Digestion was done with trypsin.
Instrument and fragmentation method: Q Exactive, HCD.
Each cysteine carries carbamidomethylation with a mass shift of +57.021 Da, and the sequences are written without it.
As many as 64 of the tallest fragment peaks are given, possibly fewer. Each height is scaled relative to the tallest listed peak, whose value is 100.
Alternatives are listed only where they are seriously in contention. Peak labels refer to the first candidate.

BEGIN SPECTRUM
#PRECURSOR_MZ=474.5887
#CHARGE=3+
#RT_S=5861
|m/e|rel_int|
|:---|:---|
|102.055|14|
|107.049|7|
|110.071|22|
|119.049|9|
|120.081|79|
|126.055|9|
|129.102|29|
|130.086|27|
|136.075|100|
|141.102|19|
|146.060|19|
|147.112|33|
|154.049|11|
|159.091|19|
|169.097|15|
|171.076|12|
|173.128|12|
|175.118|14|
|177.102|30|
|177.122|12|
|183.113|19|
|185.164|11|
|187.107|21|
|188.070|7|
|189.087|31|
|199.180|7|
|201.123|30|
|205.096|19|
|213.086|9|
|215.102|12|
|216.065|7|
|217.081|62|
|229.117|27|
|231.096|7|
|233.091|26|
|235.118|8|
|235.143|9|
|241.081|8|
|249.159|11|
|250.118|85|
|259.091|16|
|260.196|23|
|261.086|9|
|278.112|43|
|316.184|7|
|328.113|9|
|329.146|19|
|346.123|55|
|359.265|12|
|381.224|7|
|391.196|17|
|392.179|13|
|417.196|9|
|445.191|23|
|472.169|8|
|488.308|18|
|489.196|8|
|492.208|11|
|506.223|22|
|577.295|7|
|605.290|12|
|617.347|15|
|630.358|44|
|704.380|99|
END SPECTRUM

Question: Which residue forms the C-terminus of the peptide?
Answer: K, lysine.

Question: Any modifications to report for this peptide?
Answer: No, nothing to report.

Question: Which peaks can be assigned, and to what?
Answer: 136.075 Y immonium | 704.380 y6 | 250.118 a2 | 346.123 internal SEE | 278.112 b2 | 147.112 y1 | 129.102 y1-H2O | 130.086 y1-NH3 | 260.196 y2 | 445.191 internal SEEV | 506.223 b4 | 488.308 y4 | 391.196 b3 | 617.347 y5 | 102.055 E immonium | 392.179 internal YID | 359.265 y3 | 605.290 b5 | 328.113 internal SEE-H2O | 261.086 b2-NH3 | 489.196 b4-NH3 | 577.295 a5

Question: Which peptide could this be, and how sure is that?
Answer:
1) NYIDVLSEEVIK 0.99

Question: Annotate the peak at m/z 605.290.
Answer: Identity of m/z 605.290: b5 - the first 5 residues (NYIDV), charge 1+.

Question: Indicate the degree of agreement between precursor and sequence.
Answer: The calculated m/z equals 474.5889; accordingly, the error equals -0.5 ppm.

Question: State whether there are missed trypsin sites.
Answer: Zero missed sites.

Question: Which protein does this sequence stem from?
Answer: Calcium-transporting ATPase (bma-sca-1, A0A0K0JH45), residues 992 to 1003.